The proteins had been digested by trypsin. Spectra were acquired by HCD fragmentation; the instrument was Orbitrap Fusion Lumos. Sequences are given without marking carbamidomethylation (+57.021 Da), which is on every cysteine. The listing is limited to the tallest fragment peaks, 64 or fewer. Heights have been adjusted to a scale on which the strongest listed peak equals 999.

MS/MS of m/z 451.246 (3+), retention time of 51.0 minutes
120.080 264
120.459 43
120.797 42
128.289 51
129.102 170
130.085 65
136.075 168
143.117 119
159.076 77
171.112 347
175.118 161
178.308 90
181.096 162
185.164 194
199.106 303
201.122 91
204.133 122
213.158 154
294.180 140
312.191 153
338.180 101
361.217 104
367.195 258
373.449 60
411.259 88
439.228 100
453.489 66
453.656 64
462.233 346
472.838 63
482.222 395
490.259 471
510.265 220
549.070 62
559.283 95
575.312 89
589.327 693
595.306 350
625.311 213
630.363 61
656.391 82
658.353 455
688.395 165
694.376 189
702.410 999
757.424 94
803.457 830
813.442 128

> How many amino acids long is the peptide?
Residues: 12.

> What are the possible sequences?
KEFGPVVIDYGK (near certain)

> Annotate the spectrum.
658.353 = b6; 482.222 = y4; 595.306 = y5; 462.233 = b4; 120.080 = immonium F; 367.195 = y3; 694.376 = y6; 129.102 = y1-18; 136.075 = immonium Y; 204.133 = y2; 559.283 = b5; 757.424 = b7; 130.085 = y1-17; 630.363 = a6